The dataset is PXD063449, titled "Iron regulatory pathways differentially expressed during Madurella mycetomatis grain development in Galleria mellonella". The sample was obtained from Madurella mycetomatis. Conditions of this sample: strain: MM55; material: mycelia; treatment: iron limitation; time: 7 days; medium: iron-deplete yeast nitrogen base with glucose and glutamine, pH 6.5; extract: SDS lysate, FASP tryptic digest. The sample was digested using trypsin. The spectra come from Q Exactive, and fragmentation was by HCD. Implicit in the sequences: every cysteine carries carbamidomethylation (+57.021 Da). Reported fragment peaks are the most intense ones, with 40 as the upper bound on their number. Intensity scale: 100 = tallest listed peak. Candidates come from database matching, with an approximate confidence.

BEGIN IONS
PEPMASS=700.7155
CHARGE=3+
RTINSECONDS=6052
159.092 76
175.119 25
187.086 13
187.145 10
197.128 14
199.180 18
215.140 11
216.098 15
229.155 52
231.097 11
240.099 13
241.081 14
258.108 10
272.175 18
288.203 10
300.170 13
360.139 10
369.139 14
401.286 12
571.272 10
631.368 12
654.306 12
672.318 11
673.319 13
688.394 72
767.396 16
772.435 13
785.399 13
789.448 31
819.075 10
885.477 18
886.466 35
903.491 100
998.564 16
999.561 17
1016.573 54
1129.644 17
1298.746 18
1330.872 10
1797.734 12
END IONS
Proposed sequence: LTEEQALWIINTGTELLR
Assignment confidence: near certain, 99%
Modified residues: none; Chemical formula: C94H154N24O30; Theoretical neutral mass: 2099.1263 Da; Error: -0.8 ppm; Cleavages seen: 12 of 17; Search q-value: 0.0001; Source protein: Serine/threonine-protein phosphatase (MMYC01_209144, A0A175VQK7); Position in protein: 96-113; Taxon: Madurella mycetomatis; Neutral mass: 2099.125 Da
Matched peaks:
W immonium: 159.092
y1: 175.119
a2: 187.145
b2-H2O: 197.128
b2: 215.140
int. NT: 216.098
int. TE: 231.097
int. EQ-H2O: 240.099
int. EQ: 258.108
int. LW-CO: 272.175
y2: 288.203
int. LW: 300.170
int. TEE: 360.139
y3: 401.286
y5: 631.368
b6-H2O: 654.306
b6: 672.318
y6: 688.394
b7-H2O: 767.396
y7-NH3: 772.435
b7: 785.399
y7: 789.448
y8-H2O: 885.477
y8-NH3: 886.466
y8: 903.491
y9-H2O: 998.564
y9-NH3: 999.561
y9: 1016.573
y10: 1129.644